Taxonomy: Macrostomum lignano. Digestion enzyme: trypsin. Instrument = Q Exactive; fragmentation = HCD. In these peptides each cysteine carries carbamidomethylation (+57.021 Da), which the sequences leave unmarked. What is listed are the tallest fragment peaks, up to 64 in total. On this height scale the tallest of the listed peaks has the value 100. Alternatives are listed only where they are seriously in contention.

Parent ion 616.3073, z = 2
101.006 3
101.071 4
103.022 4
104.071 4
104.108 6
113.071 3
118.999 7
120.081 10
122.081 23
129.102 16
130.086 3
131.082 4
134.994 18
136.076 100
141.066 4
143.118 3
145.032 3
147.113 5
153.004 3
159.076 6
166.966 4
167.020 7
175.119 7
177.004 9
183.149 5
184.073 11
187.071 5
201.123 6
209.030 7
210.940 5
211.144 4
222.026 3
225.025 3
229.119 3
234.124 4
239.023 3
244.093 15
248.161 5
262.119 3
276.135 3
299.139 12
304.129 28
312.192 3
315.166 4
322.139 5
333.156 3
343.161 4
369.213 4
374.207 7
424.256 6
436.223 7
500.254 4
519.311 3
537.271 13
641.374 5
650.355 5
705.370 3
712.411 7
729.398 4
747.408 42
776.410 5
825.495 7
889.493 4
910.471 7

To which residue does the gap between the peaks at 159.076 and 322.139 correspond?
Observed difference: 163.063. Matching residue: tyrosine (Y). Residue mass: 163.063.

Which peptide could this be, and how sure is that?
GTYYPLTGMTK
P(correct): 99%
Next best: none close

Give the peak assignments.
129.102 [y(1)-H2O] | 130.086 [y(1)-NH3] | 131.082 [a(2)] | 136.076 [Imm-Y] | 141.066 [b(2)-H2O] | 147.113 [y(1)] | 159.076 [b(2)] | 183.149 [internal-PL-CO] | 211.144 [internal-PL] | 248.161 [y(2)] | 304.129 [b(3)-H2O] | 312.192 [internal-PLT] | 322.139 [b(3)] | 369.213 [internal-PLTG] | 374.207 [y(7)²⁺] | 436.223 [y(4)] | 500.254 [internal-PLTGM] | 537.271 [y(5)] | 650.355 [y(6)] | 729.398 [y(7)-H2O] | 747.408 [y(7)] | 910.471 [y(8)]

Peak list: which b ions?
b2 and b3.

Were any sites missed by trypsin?
No, none.